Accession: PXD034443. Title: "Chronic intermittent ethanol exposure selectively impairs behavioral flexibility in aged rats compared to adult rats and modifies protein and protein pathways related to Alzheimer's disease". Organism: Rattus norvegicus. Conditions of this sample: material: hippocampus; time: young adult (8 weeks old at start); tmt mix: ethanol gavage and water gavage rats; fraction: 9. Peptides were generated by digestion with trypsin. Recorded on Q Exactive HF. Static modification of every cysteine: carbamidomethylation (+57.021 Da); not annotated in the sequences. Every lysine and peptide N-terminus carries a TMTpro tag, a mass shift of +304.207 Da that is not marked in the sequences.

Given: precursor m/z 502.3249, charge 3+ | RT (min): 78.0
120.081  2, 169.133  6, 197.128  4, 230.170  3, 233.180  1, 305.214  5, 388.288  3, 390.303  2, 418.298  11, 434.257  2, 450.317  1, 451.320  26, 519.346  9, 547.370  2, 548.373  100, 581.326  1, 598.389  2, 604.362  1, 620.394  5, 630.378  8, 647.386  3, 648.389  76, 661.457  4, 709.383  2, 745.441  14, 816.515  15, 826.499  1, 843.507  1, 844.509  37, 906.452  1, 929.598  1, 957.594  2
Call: LTEPVIPK
Confidence: 99%
Other candidates: -
Mods: only the fixed ones
Precursor mass error: +0.5 ppm
Explained intensity: 93%
Source protein: Lysosomal acid phosphatase (Acp2, P20611)
Species: Rattus norvegicus
Precursor neutral mass: 1503.953 Da
Order taken from the database: none
Peak annotations: 169.133: internal PV-CO; 197.128: internal PV; 305.214: whole tag; 390.303: a1; 418.298: b1; 451.320: y1; 519.346: b2; 548.373: y2; 620.394: a3; 630.378: b3-H2O; 648.389: b3; 661.457: y3; 745.441: b4; 816.515: a5; 826.499: b5-H2O; 844.509: b5; 929.598: a6; 957.594: b6